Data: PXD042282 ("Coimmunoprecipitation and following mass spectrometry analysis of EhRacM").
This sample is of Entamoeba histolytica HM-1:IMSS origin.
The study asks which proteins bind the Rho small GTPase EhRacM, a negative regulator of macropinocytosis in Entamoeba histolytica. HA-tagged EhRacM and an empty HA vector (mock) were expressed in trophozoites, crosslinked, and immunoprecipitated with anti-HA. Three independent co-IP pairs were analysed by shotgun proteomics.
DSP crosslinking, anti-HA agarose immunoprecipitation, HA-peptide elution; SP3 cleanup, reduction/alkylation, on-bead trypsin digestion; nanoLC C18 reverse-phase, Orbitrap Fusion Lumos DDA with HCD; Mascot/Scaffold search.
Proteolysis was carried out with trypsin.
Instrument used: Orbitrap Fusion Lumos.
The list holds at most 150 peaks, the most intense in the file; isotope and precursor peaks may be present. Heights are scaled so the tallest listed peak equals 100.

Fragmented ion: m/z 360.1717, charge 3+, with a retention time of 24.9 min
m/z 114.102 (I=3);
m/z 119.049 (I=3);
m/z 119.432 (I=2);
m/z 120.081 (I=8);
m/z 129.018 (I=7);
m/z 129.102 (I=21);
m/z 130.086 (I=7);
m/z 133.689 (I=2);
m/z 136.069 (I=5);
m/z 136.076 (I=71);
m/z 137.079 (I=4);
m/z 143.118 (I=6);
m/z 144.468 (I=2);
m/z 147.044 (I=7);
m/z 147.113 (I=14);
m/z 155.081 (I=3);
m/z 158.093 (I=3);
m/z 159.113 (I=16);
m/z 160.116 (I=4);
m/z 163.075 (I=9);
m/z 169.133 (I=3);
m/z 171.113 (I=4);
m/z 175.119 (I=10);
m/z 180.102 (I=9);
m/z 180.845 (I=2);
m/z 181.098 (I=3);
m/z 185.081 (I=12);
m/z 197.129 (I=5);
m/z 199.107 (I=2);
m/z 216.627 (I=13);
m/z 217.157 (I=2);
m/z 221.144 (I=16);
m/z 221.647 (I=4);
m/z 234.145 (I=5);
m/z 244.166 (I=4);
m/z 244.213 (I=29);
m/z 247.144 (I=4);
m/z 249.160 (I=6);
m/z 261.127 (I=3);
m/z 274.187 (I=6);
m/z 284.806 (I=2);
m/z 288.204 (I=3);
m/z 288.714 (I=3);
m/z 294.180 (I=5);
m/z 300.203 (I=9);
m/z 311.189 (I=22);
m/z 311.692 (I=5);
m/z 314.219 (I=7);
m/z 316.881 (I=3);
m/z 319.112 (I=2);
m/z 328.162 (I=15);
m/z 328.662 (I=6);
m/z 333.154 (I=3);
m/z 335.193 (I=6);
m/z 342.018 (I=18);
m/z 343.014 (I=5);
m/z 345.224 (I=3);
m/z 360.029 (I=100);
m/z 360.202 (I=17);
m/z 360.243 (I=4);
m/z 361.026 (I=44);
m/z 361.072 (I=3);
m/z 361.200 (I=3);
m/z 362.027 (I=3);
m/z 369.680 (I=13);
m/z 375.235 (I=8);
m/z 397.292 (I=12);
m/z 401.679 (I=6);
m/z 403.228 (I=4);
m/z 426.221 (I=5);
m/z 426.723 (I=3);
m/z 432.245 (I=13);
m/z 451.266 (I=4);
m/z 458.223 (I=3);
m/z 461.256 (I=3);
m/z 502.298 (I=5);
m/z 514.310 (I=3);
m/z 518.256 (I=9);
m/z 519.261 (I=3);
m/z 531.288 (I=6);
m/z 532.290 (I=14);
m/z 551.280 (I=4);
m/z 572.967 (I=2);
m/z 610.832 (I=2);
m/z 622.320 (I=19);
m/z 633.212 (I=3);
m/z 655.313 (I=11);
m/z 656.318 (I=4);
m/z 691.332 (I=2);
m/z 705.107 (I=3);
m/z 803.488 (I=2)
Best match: YLM(+15.99)HDEVR
ID confidence: confident
Mods: oxidation on M3; Formula: C46H71N13O15S; Theoretical neutral mass: 1077.4913 Da; Mass error: +1.8 ppm; Bonds covered: 7 of 7; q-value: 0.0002; Protein: Heat shock protein STI1, putative (EHI_111810, C4M579); Position in protein: 389-396; Species: Entamoeba histolytica; Precursor neutral mass: 1077.493 Da
Fragment assignments: 175.119 -> y1, 274.187 -> y2, 403.228 -> y3, 518.256 -> y4, 655.313 -> y5, 328.162 -> y5^2, 401.679 -> y6^2, 458.223 -> y7^2, 158.093 -> y1-NH3, 369.680 -> y6-CH4SO^2, 426.221 -> y7-CH4SO^2, 249.160 -> a2, 136.076 -> Imm-Y, 137.079 -> Imm-Y M+1, 328.662 -> y5^2 M+1, 426.723 -> y7-CH4SO^2 M+1, 519.261 -> y4 M+1, 656.318 -> y5 M+1